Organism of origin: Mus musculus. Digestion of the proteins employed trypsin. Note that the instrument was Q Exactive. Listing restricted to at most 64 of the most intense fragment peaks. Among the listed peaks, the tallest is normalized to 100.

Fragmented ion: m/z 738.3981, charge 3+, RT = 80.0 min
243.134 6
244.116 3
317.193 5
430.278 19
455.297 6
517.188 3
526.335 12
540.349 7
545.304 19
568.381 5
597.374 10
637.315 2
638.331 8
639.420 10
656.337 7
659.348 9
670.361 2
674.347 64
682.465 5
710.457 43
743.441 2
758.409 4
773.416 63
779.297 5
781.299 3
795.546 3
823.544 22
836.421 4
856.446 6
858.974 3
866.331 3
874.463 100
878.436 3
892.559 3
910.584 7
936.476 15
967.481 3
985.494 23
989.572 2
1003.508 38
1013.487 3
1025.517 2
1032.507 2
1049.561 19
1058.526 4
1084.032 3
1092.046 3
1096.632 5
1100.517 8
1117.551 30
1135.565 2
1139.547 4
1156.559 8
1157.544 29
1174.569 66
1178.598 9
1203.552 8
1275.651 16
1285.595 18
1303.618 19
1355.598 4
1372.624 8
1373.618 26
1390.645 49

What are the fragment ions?
317.193 -> y3, 430.278 -> y4, 540.349 -> b6, 545.304 -> y5, 597.374 -> b7, 656.337 -> y6-H2O, 670.361 -> b14^2, 674.347 -> y6, 682.465 -> a8, 710.457 -> b8, 773.416 -> y7, 795.546 -> a9, 823.544 -> b9, 856.446 -> y8-H2O, 874.463 -> y8, 878.436 -> y17-NH3^2, 892.559 -> b10-H2O, 985.494 -> y9-H2O, 1003.508 -> y9, 1096.632 -> b12, 1100.517 -> y10-NH3, 1117.551 -> y10, 1156.559 -> y11-H2O, 1157.544 -> y11-NH3, 1174.569 -> y11, 1285.595 -> y12-H2O, 1303.618 -> y12, 1372.624 -> y13-H2O, 1373.618 -> y13-NH3, 1390.645 -> y13

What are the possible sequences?
AIAKGVGIISEGNETVEDIAAR
Reliability: 99%